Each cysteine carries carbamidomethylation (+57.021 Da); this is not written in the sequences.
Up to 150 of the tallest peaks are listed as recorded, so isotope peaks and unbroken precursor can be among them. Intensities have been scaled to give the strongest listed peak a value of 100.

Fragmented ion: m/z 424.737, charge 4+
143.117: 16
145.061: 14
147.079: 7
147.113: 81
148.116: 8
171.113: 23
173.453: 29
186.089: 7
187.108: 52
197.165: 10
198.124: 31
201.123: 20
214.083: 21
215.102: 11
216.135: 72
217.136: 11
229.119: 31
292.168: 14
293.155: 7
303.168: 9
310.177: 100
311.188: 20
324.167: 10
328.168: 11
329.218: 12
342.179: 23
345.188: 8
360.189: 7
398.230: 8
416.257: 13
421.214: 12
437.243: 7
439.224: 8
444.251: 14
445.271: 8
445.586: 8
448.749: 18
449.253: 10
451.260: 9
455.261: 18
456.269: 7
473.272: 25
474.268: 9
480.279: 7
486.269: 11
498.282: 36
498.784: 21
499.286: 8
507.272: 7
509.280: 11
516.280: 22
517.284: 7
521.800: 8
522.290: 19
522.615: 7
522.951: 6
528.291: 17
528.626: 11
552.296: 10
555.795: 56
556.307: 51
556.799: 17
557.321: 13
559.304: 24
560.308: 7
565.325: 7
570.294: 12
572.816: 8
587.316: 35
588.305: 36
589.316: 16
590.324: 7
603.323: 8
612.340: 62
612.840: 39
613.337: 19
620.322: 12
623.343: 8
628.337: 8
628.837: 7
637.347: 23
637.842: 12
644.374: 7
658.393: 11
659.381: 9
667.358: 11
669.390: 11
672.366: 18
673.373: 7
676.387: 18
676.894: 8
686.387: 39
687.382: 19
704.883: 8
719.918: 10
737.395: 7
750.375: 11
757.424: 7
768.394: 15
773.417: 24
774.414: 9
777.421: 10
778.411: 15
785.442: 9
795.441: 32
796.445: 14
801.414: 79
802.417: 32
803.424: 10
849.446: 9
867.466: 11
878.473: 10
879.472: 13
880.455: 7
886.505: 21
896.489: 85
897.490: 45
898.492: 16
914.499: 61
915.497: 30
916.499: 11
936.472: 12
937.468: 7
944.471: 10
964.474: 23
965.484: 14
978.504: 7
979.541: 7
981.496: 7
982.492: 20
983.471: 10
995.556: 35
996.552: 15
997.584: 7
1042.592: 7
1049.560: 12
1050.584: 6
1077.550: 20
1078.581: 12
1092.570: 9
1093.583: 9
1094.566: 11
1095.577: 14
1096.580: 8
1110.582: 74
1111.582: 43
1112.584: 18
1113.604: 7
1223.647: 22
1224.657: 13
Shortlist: {"LGSSKIDVTSRLEYK": 0.99}
Chemical formula: C74H126N20O25 | Monoisotopic mass: 1694.9203 Da | Share of listed intensity explained: 44% | Bond coverage: 13 of 14 | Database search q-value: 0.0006 | Order not shown by the fragments: S10-R11
Peak labels:
143.117  a2
147.079  y2-NH3++
147.113  y1
148.116  y1 isotope
171.113  b2
292.168  y2-H2O
293.155  y2-NH3
303.168  int SSK
310.177  y2
329.218  int SKI
345.188  int TSR
360.189  int GSSK
398.230  y6++
421.214  y3-H2O
439.224  y3
448.749  y7++
449.253  y7++ isotope
451.260  b9++
455.261  b5-H2O
456.269  b5-H2O isotope
473.272  b5
480.279  y12+++
486.269  int SRLE
498.282  y8++
498.784  y8++ isotope
499.286  y8++ 2nd isotope
509.280  y13+++
528.291  y14+++
528.626  y14+++ isotope
552.296  y4
555.795  y9++
572.816  b11++
603.323  y10-H2O++
612.340  y10++
612.840  y10++ isotope
613.337  y10++ 2nd isotope
676.387  y11++
676.894  y11++ isotope
777.421  y6-H2O
778.411  y6-NH3
795.441  y6
796.445  y6 isotope
878.473  y7-H2O
879.472  y7-NH3
896.489  y7
897.490  y7 isotope
898.492  y7 2nd isotope
995.556  y8
996.552  y8 isotope
1092.570  y9-H2O
1110.582  y9
1111.582  y9 isotope
1112.584  y9 2nd isotope
1223.647  y10
1224.657  y10 isotope

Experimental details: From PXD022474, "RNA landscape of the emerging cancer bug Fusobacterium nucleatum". Origin (species): Fusobacterium nucleatum subsp. nucleatum ATCC 23726. The sample: strain: ATCC 23726. Proteins were subjected to digestion with trypsin. Spectra were recorded on Orbitrap Fusion using HCD fragmentation.